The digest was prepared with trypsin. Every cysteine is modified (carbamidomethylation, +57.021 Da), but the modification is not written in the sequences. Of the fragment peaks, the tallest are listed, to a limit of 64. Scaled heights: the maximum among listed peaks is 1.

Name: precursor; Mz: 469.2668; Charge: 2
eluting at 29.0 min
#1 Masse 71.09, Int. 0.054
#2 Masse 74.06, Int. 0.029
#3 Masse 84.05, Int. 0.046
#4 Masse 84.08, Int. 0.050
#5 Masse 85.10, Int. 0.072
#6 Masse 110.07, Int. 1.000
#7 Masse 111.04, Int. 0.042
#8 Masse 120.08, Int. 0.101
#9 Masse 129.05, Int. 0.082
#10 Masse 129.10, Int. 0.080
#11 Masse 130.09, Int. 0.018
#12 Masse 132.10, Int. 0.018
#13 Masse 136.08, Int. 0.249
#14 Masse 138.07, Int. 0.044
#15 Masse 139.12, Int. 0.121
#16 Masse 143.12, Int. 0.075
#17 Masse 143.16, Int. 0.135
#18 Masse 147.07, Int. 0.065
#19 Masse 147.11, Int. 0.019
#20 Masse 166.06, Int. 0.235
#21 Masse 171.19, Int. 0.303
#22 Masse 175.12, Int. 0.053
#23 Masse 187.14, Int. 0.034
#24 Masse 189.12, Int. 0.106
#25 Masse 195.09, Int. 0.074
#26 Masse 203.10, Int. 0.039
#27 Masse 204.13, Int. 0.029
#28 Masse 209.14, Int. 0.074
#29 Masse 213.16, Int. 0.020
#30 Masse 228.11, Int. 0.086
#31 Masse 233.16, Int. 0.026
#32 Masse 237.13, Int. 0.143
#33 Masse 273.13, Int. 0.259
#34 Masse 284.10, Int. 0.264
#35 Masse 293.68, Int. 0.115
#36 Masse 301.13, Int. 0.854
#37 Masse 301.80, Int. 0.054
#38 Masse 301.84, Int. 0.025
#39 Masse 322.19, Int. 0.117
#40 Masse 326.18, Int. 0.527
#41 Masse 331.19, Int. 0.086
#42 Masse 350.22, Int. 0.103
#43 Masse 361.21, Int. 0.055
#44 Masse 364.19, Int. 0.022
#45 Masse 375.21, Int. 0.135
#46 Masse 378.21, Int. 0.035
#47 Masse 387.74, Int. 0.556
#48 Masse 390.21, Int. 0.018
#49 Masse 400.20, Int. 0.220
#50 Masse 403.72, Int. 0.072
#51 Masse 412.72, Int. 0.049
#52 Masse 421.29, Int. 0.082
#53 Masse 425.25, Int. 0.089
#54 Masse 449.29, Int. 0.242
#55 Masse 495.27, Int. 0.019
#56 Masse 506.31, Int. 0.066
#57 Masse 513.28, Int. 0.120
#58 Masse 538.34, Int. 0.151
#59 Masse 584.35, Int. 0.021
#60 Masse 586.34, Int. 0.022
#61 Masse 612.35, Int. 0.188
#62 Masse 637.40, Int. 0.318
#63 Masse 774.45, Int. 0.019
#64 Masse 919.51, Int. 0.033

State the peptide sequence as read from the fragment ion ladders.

Precursor (2+) at m/z 469.2668: neutral mass 936.519 Da.

y series, read from the C-terminus, starting from water plus a proton (19.018):
y1 132.10: +113.08 = L/I
y2 189.12: +57.02 = G
y3 326.18: +137.06 = H
y4 425.25: +99.07 = V
y5 538.34: +113.09 = L/I
y6 637.40: +99.06 = V
y7 774.45: +137.05 = H
From the last y ion to the whole peptide (MH+): 163.08 = Y

Starting from a proton (1.007), the b series reads from the N-terminus:
b2 301.13: +300.12 = a gap consistent with H + Y, or N + W
b3 400.20: +99.07 = V
b4 513.28: +113.08 = L/I
b5 612.35: +99.07 = V
End of the b ladder to MH+ - H2O: 307.17 = a gap that this step does not resolve

This spectrum was matched to YHVLVHGL, which has a computed mass of 936.518 Da. The steps do not tell L from I, so the letters chosen there are not shown by the ladders.

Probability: 99%
Identified fragments: 132.10: y1+, 189.12: y2+, 326.18: y3+, 425.25: y4+, 538.34: y5+, 637.40: y6+, 774.45: y7+, 387.74: y7++, 301.13: b2+, 400.20: b3+, 513.28: b4+, 612.35: b5+, 375.21: b6++, 403.72: b7++, 495.27: b4-H2O+, 273.13: a2+, 584.35: a5+, 195.09: internal-HG, 209.14: internal-HV-CO, 213.16: internal-VL, 237.13: internal-HV, 350.22: internal-HVL, 449.29: internal-HVLV, 110.07: immonium H, 136.08: immonium Y